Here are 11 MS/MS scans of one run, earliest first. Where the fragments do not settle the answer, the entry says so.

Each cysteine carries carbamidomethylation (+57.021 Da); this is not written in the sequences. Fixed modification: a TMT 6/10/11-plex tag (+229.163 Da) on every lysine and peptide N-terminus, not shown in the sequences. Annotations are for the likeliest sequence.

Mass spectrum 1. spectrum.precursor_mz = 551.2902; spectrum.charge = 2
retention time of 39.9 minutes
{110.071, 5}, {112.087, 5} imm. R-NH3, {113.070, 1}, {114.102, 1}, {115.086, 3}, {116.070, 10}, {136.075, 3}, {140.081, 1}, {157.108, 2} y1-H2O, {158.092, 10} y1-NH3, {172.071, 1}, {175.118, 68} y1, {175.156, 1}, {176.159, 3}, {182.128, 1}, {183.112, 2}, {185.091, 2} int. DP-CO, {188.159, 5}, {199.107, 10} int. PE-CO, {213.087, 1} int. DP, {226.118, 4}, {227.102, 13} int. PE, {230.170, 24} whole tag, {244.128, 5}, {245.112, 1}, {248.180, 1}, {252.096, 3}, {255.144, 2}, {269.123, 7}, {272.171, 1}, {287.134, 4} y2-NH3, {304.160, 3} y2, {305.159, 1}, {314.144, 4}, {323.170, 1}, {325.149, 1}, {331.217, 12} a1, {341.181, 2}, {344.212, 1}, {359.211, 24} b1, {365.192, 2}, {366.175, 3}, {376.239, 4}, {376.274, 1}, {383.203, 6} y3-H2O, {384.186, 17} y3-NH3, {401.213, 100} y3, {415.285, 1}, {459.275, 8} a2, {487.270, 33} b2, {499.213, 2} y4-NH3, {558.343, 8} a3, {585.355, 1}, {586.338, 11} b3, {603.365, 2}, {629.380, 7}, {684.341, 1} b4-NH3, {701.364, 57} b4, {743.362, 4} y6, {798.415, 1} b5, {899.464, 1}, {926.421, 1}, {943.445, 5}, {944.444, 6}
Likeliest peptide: EQVDPER (confident)
Modified residues: only the fixed ones; Species: Homo sapiens; Stretches of unproven order: none

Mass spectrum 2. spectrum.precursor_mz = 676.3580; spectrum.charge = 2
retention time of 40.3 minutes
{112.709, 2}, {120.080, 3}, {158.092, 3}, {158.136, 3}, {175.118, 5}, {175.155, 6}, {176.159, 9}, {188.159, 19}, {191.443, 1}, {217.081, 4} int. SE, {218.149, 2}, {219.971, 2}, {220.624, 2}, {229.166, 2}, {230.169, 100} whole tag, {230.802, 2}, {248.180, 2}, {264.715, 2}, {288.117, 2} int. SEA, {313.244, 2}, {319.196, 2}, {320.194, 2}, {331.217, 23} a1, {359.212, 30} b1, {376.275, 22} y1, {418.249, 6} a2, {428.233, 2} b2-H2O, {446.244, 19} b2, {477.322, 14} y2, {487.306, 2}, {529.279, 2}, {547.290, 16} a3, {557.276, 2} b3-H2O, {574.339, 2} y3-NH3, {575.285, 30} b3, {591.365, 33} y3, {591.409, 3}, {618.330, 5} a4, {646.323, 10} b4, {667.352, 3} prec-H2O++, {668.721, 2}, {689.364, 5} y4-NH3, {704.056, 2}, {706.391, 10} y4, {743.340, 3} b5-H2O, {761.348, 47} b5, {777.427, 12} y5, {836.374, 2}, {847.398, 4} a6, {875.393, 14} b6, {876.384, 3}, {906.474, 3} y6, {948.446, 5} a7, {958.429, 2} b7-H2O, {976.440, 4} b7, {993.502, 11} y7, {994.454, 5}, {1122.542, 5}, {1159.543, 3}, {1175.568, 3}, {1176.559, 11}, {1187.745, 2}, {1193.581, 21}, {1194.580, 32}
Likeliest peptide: ESEADNTK (confident)
Modified residues: only the fixed ones; Species: Homo sapiens; Stretches of unproven order: none

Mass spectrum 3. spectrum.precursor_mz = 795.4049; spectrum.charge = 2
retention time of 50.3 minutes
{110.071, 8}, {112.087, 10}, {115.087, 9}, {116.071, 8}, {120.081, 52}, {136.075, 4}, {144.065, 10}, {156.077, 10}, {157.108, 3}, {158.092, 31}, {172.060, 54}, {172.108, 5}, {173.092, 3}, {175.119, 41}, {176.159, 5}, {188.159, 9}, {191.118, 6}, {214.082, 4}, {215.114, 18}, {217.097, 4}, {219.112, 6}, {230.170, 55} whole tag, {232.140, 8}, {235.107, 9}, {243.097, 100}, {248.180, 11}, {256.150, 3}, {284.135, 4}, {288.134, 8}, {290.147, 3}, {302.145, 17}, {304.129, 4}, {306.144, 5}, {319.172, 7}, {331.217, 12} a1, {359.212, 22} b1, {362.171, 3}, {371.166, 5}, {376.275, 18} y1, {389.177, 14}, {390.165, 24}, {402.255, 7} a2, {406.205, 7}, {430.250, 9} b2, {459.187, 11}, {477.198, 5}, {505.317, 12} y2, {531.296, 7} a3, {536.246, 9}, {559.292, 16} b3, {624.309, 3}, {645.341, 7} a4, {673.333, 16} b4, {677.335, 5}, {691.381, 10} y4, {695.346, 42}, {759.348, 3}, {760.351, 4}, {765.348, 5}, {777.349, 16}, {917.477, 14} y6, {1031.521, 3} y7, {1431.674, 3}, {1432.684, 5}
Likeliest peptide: EAENPEGEEK (confident)
Modified residues: only the fixed ones; Species: Homo sapiens; Stretches of unproven order: P5-E6, G7-E8

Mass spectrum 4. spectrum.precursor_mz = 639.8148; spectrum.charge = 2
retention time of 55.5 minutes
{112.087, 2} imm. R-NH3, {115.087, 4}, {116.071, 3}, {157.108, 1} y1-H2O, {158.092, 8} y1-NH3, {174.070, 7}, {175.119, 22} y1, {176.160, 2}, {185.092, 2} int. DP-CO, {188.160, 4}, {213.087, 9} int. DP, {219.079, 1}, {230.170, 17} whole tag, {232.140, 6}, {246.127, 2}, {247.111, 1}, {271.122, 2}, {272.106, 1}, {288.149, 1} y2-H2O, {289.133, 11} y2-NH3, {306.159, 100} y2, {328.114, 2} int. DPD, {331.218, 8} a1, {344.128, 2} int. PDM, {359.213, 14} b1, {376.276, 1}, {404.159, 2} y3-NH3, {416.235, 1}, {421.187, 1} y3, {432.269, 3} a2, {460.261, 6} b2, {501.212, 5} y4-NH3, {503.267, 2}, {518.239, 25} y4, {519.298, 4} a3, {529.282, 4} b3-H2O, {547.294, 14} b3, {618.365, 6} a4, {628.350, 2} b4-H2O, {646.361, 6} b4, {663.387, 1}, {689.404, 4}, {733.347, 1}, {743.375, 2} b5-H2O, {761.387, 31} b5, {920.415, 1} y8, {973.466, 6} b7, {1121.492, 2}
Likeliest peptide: ETSVDPDMR (confident)
Modified residues: only the fixed ones; Species: Homo sapiens; Stretches of unproven order: none

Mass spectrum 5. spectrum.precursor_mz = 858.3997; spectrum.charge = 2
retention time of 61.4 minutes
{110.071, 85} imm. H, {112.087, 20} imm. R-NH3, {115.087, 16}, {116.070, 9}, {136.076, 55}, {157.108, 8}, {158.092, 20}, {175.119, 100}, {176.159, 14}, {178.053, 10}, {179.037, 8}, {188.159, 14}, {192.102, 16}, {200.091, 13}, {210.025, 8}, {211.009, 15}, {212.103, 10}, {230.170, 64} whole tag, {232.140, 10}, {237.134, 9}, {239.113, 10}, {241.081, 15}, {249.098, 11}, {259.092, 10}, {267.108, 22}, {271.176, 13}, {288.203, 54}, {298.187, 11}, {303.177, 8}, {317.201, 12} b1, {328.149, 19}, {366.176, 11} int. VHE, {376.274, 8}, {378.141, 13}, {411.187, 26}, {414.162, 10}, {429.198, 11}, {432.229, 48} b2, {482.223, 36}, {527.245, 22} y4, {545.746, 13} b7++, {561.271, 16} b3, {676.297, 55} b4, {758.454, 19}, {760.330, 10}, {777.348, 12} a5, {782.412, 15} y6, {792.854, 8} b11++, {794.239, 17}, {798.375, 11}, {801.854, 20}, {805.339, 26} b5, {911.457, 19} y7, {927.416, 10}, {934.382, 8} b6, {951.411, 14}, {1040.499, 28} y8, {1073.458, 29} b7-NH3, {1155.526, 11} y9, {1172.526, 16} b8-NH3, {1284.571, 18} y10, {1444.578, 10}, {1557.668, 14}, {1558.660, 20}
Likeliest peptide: SDEDEERVHEEL (confident)
Modified residues: only the fixed ones; Species: Homo sapiens; Stretches of unproven order: H9-E11

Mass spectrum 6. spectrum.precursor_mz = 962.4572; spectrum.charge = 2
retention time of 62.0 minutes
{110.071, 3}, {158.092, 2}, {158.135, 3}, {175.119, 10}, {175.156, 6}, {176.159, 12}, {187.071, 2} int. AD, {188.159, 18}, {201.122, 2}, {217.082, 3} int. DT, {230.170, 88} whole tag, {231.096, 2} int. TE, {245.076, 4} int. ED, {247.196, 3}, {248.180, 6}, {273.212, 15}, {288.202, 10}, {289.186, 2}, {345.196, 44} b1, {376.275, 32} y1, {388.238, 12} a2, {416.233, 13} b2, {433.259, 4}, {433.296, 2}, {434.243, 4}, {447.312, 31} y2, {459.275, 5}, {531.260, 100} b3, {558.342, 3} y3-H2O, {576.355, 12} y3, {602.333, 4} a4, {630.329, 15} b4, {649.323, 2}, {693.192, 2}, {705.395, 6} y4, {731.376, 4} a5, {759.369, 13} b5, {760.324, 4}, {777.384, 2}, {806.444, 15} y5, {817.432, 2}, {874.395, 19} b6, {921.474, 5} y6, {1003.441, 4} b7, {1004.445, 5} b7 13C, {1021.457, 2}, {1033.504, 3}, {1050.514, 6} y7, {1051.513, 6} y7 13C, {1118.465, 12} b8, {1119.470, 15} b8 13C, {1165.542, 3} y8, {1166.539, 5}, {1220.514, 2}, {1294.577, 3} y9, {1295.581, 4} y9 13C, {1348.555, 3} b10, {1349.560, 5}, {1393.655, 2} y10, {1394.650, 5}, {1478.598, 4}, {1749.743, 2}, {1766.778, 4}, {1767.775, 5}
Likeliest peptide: DADVEDEDTEEAK (confident)
Modified residues: only the fixed ones; Species: Homo sapiens; Stretches of unproven order: none

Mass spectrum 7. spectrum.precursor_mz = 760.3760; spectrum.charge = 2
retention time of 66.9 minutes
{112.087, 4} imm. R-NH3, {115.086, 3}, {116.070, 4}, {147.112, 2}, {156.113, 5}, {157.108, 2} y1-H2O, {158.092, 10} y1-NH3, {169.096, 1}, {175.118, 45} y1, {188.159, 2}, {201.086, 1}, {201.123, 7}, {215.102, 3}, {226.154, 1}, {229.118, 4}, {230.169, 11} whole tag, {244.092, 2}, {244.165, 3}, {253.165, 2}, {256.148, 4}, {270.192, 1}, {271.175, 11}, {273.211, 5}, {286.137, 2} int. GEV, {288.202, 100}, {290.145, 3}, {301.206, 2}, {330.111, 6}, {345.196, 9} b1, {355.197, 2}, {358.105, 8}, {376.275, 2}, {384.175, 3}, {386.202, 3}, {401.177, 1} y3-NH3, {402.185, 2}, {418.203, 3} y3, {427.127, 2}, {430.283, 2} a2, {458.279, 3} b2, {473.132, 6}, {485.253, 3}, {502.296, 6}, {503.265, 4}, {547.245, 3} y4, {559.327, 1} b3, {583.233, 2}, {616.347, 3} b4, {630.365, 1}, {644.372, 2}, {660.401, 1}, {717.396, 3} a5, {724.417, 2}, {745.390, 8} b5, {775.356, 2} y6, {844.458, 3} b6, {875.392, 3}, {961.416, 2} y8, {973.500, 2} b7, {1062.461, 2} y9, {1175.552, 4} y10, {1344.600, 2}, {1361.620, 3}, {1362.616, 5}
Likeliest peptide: DLTGEVEENER (confident)
Modified residues: only the fixed ones; Species: Homo sapiens; Stretches of unproven order: N9-E10

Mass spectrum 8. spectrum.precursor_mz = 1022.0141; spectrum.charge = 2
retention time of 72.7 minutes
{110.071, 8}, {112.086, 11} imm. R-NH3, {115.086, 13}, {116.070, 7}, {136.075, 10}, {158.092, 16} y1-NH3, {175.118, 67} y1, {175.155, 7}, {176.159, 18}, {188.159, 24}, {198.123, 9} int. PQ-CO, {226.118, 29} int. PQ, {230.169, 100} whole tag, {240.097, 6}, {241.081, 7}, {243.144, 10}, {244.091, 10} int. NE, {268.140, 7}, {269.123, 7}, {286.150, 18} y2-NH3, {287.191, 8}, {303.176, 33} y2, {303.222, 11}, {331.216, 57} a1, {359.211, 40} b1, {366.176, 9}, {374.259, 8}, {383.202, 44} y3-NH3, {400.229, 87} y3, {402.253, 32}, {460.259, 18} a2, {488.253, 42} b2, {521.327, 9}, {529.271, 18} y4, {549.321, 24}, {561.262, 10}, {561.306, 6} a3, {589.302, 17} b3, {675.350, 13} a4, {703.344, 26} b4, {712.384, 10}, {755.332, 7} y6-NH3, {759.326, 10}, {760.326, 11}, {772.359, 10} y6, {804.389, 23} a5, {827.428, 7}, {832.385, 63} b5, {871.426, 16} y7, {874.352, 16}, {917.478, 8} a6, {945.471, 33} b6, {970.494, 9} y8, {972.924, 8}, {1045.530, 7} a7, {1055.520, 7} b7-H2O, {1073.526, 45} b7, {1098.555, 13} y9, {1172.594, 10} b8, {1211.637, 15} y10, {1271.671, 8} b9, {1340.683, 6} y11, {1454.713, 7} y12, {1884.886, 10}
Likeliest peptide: EETNEIQVVNEEPQR (confident)
Modified residues: only the fixed ones; Species: Homo sapiens; Stretches of unproven order: N10-E11

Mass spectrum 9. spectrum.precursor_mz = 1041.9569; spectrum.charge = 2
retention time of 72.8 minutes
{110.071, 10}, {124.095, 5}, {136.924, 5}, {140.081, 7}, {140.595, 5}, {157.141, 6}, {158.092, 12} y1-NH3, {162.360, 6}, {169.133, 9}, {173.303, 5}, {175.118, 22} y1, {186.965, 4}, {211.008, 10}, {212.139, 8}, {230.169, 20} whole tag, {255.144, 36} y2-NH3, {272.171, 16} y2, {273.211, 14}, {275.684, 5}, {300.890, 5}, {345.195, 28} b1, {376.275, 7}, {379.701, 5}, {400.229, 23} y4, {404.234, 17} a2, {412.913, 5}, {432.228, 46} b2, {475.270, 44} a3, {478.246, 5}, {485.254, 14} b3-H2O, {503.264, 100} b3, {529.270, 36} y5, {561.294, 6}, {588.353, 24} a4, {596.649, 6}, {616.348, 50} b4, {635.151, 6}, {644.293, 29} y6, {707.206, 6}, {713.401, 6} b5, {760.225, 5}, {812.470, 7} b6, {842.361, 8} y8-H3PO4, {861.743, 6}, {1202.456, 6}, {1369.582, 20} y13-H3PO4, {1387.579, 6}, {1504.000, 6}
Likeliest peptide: DSAIPVESDT[Phospho]DDEGAPR (likely); DSAIPVES[Phospho]DTDDEGAPR (unlikely)
Localization is not certain.
Species: Homo sapiens

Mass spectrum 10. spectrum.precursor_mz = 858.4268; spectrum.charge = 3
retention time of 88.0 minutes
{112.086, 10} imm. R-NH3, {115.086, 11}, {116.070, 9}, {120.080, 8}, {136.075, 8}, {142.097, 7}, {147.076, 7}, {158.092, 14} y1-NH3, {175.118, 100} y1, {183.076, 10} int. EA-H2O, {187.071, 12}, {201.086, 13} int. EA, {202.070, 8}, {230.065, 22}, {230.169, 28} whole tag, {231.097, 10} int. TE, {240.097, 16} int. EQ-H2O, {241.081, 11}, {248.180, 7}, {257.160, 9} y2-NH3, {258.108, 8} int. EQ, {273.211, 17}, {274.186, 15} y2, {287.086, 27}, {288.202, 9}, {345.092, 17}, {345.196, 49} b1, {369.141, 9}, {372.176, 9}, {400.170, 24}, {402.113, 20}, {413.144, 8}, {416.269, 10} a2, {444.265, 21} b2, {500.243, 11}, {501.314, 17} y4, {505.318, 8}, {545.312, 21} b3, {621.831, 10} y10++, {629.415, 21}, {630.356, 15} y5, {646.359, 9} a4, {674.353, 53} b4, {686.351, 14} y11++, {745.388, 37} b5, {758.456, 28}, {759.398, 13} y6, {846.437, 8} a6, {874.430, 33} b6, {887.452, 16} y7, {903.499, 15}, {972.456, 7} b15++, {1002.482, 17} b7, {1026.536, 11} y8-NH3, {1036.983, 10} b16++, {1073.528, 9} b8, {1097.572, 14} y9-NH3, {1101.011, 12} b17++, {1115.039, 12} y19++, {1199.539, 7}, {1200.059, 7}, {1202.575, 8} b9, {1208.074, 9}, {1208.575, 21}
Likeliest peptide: DVTEAEQAEEQARQEEQVVR (confident)
Modified residues: only the fixed ones; Species: Homo sapiens; Stretches of unproven order: Q11-R13

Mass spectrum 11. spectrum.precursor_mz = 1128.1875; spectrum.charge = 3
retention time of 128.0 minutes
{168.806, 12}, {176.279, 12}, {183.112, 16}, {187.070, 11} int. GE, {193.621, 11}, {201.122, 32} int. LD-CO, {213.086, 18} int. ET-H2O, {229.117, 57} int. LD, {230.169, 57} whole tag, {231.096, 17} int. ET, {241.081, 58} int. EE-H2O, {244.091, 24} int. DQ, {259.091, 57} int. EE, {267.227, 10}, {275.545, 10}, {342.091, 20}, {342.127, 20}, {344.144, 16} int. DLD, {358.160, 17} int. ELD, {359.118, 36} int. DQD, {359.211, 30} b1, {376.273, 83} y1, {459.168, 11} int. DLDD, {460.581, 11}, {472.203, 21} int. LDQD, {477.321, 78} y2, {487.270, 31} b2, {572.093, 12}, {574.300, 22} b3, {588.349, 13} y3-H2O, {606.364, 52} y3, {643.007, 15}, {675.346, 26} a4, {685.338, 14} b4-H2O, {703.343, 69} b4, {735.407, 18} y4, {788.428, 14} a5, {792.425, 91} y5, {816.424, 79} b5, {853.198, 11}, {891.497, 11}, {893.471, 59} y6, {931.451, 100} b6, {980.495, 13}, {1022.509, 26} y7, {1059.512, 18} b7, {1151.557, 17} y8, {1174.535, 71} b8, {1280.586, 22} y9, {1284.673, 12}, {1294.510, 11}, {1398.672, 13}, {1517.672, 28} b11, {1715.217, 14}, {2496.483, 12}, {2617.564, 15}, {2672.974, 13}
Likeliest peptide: EQSELDQDLDDVEEVEEEETGEETK (confident)
Modified residues: only the fixed ones; Species: Homo sapiens; Stretches of unproven order: L9-D11, V12-E16

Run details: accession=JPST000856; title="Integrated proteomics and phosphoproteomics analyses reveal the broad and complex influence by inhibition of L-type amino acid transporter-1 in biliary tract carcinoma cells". Material from Homo sapiens was analysed. Sample conditions: strain: KKU-100; material: biliary tract cancer cells; extract: whole proteome. The sample was digested using trypsin. Run on Q Exactive.